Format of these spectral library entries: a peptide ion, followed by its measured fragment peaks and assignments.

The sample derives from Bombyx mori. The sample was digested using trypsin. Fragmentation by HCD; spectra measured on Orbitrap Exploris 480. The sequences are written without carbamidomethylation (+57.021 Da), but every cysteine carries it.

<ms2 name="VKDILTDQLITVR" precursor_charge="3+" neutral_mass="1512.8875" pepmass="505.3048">
<data>
<pt moz="159.092" ab="260"/>
<pt moz="162.092" ab="96"/>
<pt moz="171.149" ab="157"/>
<pt moz="175.119" ab="348" assignment="y1"/>
<pt moz="185.166" ab="107"/>
<pt moz="199.181" ab="341"/>
<pt moz="201.124" ab="189"/>
<pt moz="221.129" ab="999"/>
<pt moz="226.119" ab="207"/>
<pt moz="227.176" ab="131"/>
<pt moz="228.135" ab="89"/>
<pt moz="235.109" ab="144"/>
<pt moz="241.133" ab="121"/>
<pt moz="244.094" ab="89"/>
<pt moz="244.130" ab="142"/>
<pt moz="249.124" ab="232"/>
<pt moz="249.161" ab="104"/>
<pt moz="257.163" ab="139" assignment="y2-17"/>
<pt moz="258.163" ab="200"/>
<pt moz="261.157" ab="734"/>
<pt moz="275.172" ab="96"/>
<pt moz="322.187" ab="93"/>
<pt moz="375.240" ab="544" assignment="y3"/>
<pt moz="385.210" ab="94"/>
<pt moz="456.283" ab="97" assignment="b4"/>
<pt moz="487.216" ab="573"/>
<pt moz="488.321" ab="848" assignment="y4"/>
<pt moz="535.325" ab="163"/>
<pt moz="569.368" ab="96" assignment="b5"/>
<pt moz="601.405" ab="347" assignment="y5"/>
<pt moz="608.282" ab="87"/>
<pt moz="646.359" ab="141"/>
<pt moz="663.392" ab="159"/>
<pt moz="698.337" ab="128"/>
<pt moz="712.436" ab="157" assignment="y6-17"/>
<pt moz="725.362" ab="92"/>
<pt moz="762.454" ab="388"/>
<pt moz="782.387" ab="175"/>
<pt moz="810.473" ab="105"/>
<pt moz="913.498" ab="109" assignment="b8"/>
</data>
</ms2>
Reliability: very strong, 99%

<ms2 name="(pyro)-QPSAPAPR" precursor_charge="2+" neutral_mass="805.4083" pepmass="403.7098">
<data>
<pt moz="86.097" ab="933"/>
<pt moz="102.055" ab="127"/>
<pt moz="104.053" ab="107"/>
<pt moz="110.071" ab="619"/>
<pt moz="120.081" ab="190"/>
<pt moz="129.102" ab="566"/>
<pt moz="130.087" ab="110"/>
<pt moz="131.081" ab="133"/>
<pt moz="136.076" ab="213"/>
<pt moz="147.113" ab="173"/>
<pt moz="157.134" ab="136"/>
<pt moz="158.093" ab="94" assignment="y1-17"/>
<pt moz="167.081" ab="113"/>
<pt moz="169.134" ab="192"/>
<pt moz="173.129" ab="172"/>
<pt moz="175.119" ab="690" assignment="y1"/>
<pt moz="181.097" ab="135" assignment="a2"/>
<pt moz="195.077" ab="194"/>
<pt moz="197.128" ab="99"/>
<pt moz="201.124" ab="230"/>
<pt moz="209.092" ab="283" assignment="b2"/>
<pt moz="220.635" ab="247" assignment="y4^2"/>
<pt moz="255.146" ab="176" assignment="y2-17"/>
<pt moz="259.075" ab="162"/>
<pt moz="272.172" ab="175" assignment="y2"/>
<pt moz="278.114" ab="177" assignment="b3-18"/>
<pt moz="288.204" ab="378"/>
<pt moz="296.125" ab="227" assignment="b3"/>
<pt moz="303.179" ab="143"/>
<pt moz="304.162" ab="139"/>
<pt moz="417.247" ab="219"/>
<pt moz="440.262" ab="999" assignment="y4"/>
<pt moz="515.273" ab="257"/>
<pt moz="530.331" ab="352"/>
<pt moz="562.285" ab="99"/>
<pt moz="563.295" ab="164"/>
<pt moz="564.299" ab="255"/>
<pt moz="579.270" ab="109"/>
<pt moz="598.332" ab="209" assignment="y6"/>
<pt moz="644.316" ab="104"/>
</data>
</ms2>
Reliability: strong, 90%

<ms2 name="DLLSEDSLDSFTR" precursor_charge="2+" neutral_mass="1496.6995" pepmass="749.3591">
<data>
<pt moz="159.092" ab="111"/>
<pt moz="173.129" ab="85"/>
<pt moz="175.119" ab="195" assignment="y1"/>
<pt moz="183.113" ab="67"/>
<pt moz="190.054" ab="41"/>
<pt moz="201.124" ab="999" assignment="a2"/>
<pt moz="214.156" ab="49"/>
<pt moz="217.081" ab="40" assignment="internal-SE"/>
<pt moz="227.176" ab="42" assignment="internal-LL"/>
<pt moz="229.119" ab="682" assignment="b2"/>
<pt moz="276.167" ab="46" assignment="y2"/>
<pt moz="298.141" ab="50"/>
<pt moz="303.178" ab="67"/>
<pt moz="307.144" ab="116"/>
<pt moz="342.204" ab="103" assignment="b3"/>
<pt moz="411.225" ab="47" assignment="b4-18"/>
<pt moz="415.178" ab="56"/>
<pt moz="443.173" ab="47"/>
<pt moz="510.269" ab="289" assignment="y4"/>
<pt moz="625.295" ab="153" assignment="y5"/>
<pt moz="634.379" ab="73"/>
<pt moz="738.381" ab="95" assignment="y6"/>
<pt moz="788.404" ab="78"/>
<pt moz="795.423" ab="43"/>
<pt moz="823.479" ab="49"/>
<pt moz="825.413" ab="313" assignment="y7"/>
<pt moz="834.367" ab="51"/>
<pt moz="901.491" ab="52"/>
<pt moz="905.405" ab="50"/>
<pt moz="939.460" ab="50"/>
<pt moz="940.440" ab="392" assignment="y8"/>
<pt moz="983.505" ab="49"/>
<pt moz="1051.471" ab="54" assignment="y9-18"/>
<pt moz="1069.468" ab="274"/>
<pt moz="1086.521" ab="48"/>
<pt moz="1138.499" ab="69" assignment="y10-18"/>
<pt moz="1156.516" ab="882" assignment="y10"/>
<pt moz="1198.465" ab="41"/>
<pt moz="1256.631" ab="52"/>
<pt moz="1269.601" ab="181" assignment="y11"/>
</data>
</ms2>
Reliability: very strong, 99%

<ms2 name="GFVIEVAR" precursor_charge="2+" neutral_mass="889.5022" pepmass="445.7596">
<data>
<pt moz="112.112" ab="99"/>
<pt moz="120.081" ab="436" assignment="imm F"/>
<pt moz="129.102" ab="180"/>
<pt moz="130.066" ab="176"/>
<pt moz="130.086" ab="121"/>
<pt moz="132.081" ab="149"/>
<pt moz="136.076" ab="137"/>
<pt moz="147.113" ab="194"/>
<pt moz="159.092" ab="505"/>
<pt moz="170.061" ab="290"/>
<pt moz="173.128" ab="64"/>
<pt moz="175.119" ab="230" assignment="y1"/>
<pt moz="177.103" ab="860" assignment="a2"/>
<pt moz="183.150" ab="148"/>
<pt moz="185.165" ab="193" assignment="internal-VI-28"/>
<pt moz="201.123" ab="50"/>
<pt moz="205.098" ab="543" assignment="b2"/>
<pt moz="211.145" ab="102"/>
<pt moz="213.161" ab="64" assignment="internal-VI"/>
<pt moz="229.130" ab="78" assignment="y2-17"/>
<pt moz="243.134" ab="109" assignment="internal-IE"/>
<pt moz="246.158" ab="49" assignment="y2"/>
<pt moz="257.093" ab="56"/>
<pt moz="258.145" ab="68"/>
<pt moz="260.197" ab="63"/>
<pt moz="288.204" ab="80"/>
<pt moz="304.166" ab="122" assignment="b3"/>
<pt moz="340.189" ab="156"/>
<pt moz="342.201" ab="53" assignment="internal-VIE"/>
<pt moz="345.226" ab="233" assignment="y3"/>
<pt moz="374.241" ab="70"/>
<pt moz="439.224" ab="62"/>
<pt moz="474.268" ab="675" assignment="y4"/>
<pt moz="503.284" ab="81"/>
<pt moz="552.306" ab="63"/>
<pt moz="587.353" ab="999" assignment="y5"/>
<pt moz="616.368" ab="82"/>
<pt moz="681.344" ab="69"/>
<pt moz="686.423" ab="517" assignment="y6"/>
<pt moz="703.403" ab="203"/>
</data>
</ms2>
Reliability: very strong, 99%

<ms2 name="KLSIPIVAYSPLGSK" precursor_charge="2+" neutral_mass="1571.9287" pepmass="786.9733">
<data>
<pt moz="162.092" ab="116"/>
<pt moz="171.113" ab="89"/>
<pt moz="175.120" ab="82"/>
<pt moz="183.150" ab="175"/>
<pt moz="197.165" ab="112"/>
<pt moz="207.113" ab="383"/>
<pt moz="211.145" ab="128"/>
<pt moz="217.098" ab="72"/>
<pt moz="221.129" ab="77"/>
<pt moz="226.119" ab="137"/>
<pt moz="235.108" ab="238"/>
<pt moz="242.186" ab="83" assignment="b2"/>
<pt moz="248.162" ab="104"/>
<pt moz="249.124" ab="85"/>
<pt moz="291.169" ab="87" assignment="y3"/>
<pt moz="294.183" ab="100"/>
<pt moz="297.157" ab="95"/>
<pt moz="312.194" ab="95" assignment="b3-17"/>
<pt moz="349.209" ab="125"/>
<pt moz="364.167" ab="95"/>
<pt moz="396.299" ab="93"/>
<pt moz="414.309" ab="262" assignment="a4"/>
<pt moz="434.215" ab="90"/>
<pt moz="442.303" ab="176" assignment="b4"/>
<pt moz="501.306" ab="317" assignment="y5"/>
<pt moz="512.275" ab="93"/>
<pt moz="588.341" ab="136" assignment="y6"/>
<pt moz="613.322" ab="182"/>
<pt moz="751.392" ab="117" assignment="y7"/>
<pt moz="822.435" ab="148" assignment="y8"/>
<pt moz="823.458" ab="483"/>
<pt moz="921.508" ab="132" assignment="y9"/>
<pt moz="937.991" ab="73"/>
<pt moz="939.437" ab="116"/>
<pt moz="948.483" ab="95"/>
<pt moz="1052.522" ab="139"/>
<pt moz="1131.644" ab="999" assignment="y11"/>
<pt moz="1331.771" ab="122" assignment="y13"/>
<pt moz="1342.702" ab="71"/>
<pt moz="1343.685" ab="72"/>
</data>
</ms2>
Reliability: very strong, 99%

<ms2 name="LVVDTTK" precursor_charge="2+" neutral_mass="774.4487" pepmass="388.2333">
<data>
<pt moz="84.045" ab="49"/>
<pt moz="84.081" ab="205" assignment="imm K-17"/>
<pt moz="86.097" ab="999" assignment="imm L/I"/>
<pt moz="101.071" ab="27"/>
<pt moz="110.072" ab="164"/>
<pt moz="112.087" ab="27"/>
<pt moz="115.087" ab="55"/>
<pt moz="120.081" ab="209"/>
<pt moz="127.087" ab="96"/>
<pt moz="129.103" ab="265" assignment="y1-18"/>
<pt moz="130.087" ab="125" assignment="y1-17"/>
<pt moz="136.076" ab="112"/>
<pt moz="147.113" ab="199" assignment="y1"/>
<pt moz="155.082" ab="47"/>
<pt moz="157.134" ab="32"/>
<pt moz="158.093" ab="43"/>
<pt moz="159.077" ab="26"/>
<pt moz="175.120" ab="315"/>
<pt moz="185.092" ab="25"/>
<pt moz="185.165" ab="453" assignment="a2"/>
<pt moz="213.160" ab="108" assignment="b2"/>
<pt moz="215.102" ab="27" assignment="internal-VD"/>
<pt moz="244.166" ab="52"/>
<pt moz="248.161" ab="94" assignment="y2"/>
<pt moz="253.094" ab="39"/>
<pt moz="288.204" ab="46"/>
<pt moz="321.178" ab="27"/>
<pt moz="349.209" ab="132" assignment="y3"/>
<pt moz="353.239" ab="49"/>
<pt moz="371.251" ab="53"/>
<pt moz="399.188" ab="36"/>
<pt moz="464.237" ab="103" assignment="y4"/>
<pt moz="472.278" ab="37"/>
<pt moz="487.299" ab="34"/>
<pt moz="503.786" ab="92"/>
<pt moz="545.294" ab="37" assignment="y5-18"/>
<pt moz="563.305" ab="350" assignment="y5"/>
<pt moz="632.365" ab="28"/>
<pt moz="662.374" ab="145" assignment="y6"/>
<pt moz="746.471" ab="27"/>
</data>
</ms2>
Reliability: very strong, 99%